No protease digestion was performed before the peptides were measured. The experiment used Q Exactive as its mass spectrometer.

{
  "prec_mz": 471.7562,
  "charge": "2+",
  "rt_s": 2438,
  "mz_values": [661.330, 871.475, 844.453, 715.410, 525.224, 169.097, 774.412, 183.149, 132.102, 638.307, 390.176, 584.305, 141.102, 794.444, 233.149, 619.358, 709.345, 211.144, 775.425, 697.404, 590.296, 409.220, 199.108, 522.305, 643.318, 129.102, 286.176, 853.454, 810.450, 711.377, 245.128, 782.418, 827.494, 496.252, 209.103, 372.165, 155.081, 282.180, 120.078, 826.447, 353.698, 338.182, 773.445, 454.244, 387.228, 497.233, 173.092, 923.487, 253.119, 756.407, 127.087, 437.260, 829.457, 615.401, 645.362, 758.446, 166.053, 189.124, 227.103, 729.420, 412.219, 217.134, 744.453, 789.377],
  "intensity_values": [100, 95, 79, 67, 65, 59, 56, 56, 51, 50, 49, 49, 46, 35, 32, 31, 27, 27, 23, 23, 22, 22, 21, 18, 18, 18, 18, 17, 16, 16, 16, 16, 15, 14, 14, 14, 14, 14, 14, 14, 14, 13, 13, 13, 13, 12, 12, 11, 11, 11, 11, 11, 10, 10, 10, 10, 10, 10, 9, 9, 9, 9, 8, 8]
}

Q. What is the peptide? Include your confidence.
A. APIASIHSF
Estimated probability: 0.99

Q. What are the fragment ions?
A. y2 +SF = 253.119, y3 +H = 390.176, y5 +SI = 590.296, y6 +A = 661.330, y7 +I = 774.412, y8 +P = 871.475, b2 +AP = 169.097, b3 +I = 282.180, y3-H2O = 372.165, y6-H2O = 643.318, y7-H2O = 756.407, y8-H2O = 853.454, a2 = 141.102, internal SIH = 338.182, internal ASIH = 409.220, internal PIASIH = 619.358, immonium F = 120.078

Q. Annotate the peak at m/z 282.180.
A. Peak m/z 282.180 -> b3: the first 3 residues (API), charge 1+.

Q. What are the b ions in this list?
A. b2 and b3.

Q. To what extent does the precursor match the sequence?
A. The calculated m/z comes out at 471.7558, for an error of +0.8 ppm.